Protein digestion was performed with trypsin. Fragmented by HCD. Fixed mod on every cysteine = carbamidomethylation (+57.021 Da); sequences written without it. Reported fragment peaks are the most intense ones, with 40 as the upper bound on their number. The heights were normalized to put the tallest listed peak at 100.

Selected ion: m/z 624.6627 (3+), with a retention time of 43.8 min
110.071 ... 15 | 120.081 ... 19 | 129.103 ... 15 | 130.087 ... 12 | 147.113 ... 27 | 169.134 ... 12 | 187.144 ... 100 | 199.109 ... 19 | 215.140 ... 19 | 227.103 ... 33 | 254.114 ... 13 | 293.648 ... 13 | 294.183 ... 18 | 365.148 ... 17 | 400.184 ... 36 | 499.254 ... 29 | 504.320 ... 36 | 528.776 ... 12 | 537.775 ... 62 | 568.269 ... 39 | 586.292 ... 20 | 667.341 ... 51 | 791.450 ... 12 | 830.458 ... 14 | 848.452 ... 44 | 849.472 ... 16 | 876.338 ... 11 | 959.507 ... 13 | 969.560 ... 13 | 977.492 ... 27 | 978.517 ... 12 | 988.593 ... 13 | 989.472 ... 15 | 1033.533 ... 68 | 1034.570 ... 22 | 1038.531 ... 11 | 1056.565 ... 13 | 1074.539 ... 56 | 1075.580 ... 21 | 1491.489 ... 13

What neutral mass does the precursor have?
The calculation (m/z − 1.00728) × 3 returns 1870.966 Da.

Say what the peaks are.
* 147.113 = y1 +K
* 294.183 = y2 +F
* 504.320 = y4 +PL
* 848.452 = y8
* 977.492 = y9 +E
* 1074.539 = y10 +P
* 537.775 = y10(2+)
* 400.184 = b3 +[Acetyl]-QTQ
* 499.254 = b4 +V
* 586.292 = b5 +S
* 129.103 = y1-H2O
* 130.087 = y1-NH3
* 528.776 = y10-H2O(2+)
* 254.114 = b2-H2O
* 568.269 = b5-H2O
* 667.341 = b6-H2O
* 199.109 = internal-TP
* 227.103 = internal-PE
* 120.081 = imm(F)

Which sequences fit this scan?
[Acetyl]-QTQVSVLPEGGETPLFK
Confidence: secure, 99%

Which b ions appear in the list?
b3, b4 and b5.

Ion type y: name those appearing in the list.
y1, y2, y4, y8, y9 and y10.

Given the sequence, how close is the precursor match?
The calculated m/z is 624.6632, so the error is -0.7 ppm.